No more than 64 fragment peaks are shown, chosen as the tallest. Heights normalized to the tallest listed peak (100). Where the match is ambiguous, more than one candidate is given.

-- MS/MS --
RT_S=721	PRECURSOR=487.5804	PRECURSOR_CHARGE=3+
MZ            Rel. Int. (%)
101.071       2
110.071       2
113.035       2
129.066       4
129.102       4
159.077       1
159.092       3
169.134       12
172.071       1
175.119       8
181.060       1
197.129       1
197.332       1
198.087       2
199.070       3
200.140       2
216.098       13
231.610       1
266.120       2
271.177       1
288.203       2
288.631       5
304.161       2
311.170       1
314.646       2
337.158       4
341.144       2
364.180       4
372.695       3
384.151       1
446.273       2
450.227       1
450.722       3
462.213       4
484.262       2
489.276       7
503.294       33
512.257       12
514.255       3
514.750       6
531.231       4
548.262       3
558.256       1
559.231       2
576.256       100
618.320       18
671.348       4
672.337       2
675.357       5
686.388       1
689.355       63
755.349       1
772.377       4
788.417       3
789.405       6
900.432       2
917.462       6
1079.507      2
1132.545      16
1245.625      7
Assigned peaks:
175.12	y1 +R
304.16	y2 +E
489.28	y4 +GK
675.36	y5 +W
789.41	y6 +N
917.46	y7 +Q
1132.55	y9 +SQ
1245.63	y10 +L
216.10	b2 +TN
672.34	b6
772.38	y6-NH3
900.43	y7-NH3
450.23	y7-H2O^2
450.72	y7-NH3^2
514.26	y8-H2O^2
514.75	y8-NH3^2
558.26	y9-NH3^2
671.35	y11-H2O^2
198.09	b2-H2O
199.07	b2-NH3
311.17	b3-H2O
101.07	imm(Q)
159.09	imm(W)
Possible sequences:
1. TNLSQQNWGKER (confidence 0.99)
Mods: none; Formula: C61H97N21O21; Calculated mass: 1459.7168 Da; Matched intensity: 26%; Protein: GRIP domain-containing protein (SMACR_06246, A0A8S8ZCZ8); Position in protein: 161-172; Order not shown by the fragments: T1-N2, S4-Q5, G9-K10
Further peaks fit a co-eluting peptide: RM[Oxidation]SANPVANGGTIR/3 at m/z 487.25, with y2 288.20, y4 446.27, b4 462.21, y5 503.29, b5 576.26

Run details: Biological source: Sordaria macrospora. Recorded for this sample: strain: R19027 (wild type); genotype: wild type; genome: PRJNA391581; material: mycelium; time: 7 days; medium: BMM liquid medium; method: trypsin digestion, pH 8. Enzymatic digestion was performed using trypsin.